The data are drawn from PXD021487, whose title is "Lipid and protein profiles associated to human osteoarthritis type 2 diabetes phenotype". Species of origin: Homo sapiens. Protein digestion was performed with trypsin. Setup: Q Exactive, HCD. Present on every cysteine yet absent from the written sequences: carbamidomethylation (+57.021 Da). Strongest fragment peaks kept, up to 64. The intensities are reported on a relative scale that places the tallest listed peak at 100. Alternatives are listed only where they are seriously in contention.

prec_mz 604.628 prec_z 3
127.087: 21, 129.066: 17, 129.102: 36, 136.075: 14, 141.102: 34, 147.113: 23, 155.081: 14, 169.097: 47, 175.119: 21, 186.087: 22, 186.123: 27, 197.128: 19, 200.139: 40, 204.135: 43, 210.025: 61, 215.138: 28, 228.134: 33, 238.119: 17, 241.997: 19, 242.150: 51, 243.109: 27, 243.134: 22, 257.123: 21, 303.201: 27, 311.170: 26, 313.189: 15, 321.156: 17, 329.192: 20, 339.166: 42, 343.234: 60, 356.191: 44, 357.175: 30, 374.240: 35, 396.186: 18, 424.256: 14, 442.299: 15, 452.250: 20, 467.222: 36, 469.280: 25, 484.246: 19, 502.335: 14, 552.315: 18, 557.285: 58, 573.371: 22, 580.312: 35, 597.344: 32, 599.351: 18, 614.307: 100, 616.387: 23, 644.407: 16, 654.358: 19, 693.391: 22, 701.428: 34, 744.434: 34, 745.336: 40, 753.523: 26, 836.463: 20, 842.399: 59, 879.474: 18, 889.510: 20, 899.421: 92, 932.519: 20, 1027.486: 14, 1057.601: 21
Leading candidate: AGGAQLGVMQGPMGPMGPR, 0.99
Modifications: none
Elemental formula: C75H126N24O22S3
Backbone bonds with an ion: 12 of 18
From protein: Collagen alpha-1(II) chain (COL2A1, P02458)
Observed mass: 1810.862 Da
Order taken from the database: A1-G2, Q5-V8, P15-M16, G17-P18
Peak identities: 175.119 y1 | 329.192 y3 | 557.285 y5 | 614.307 y6 | 745.336 y7 | 842.399 y8 | 899.421 y9 | 1027.486 y10 | 129.066 b2 | 186.087 b3 | 257.123 b4 | 654.358 b8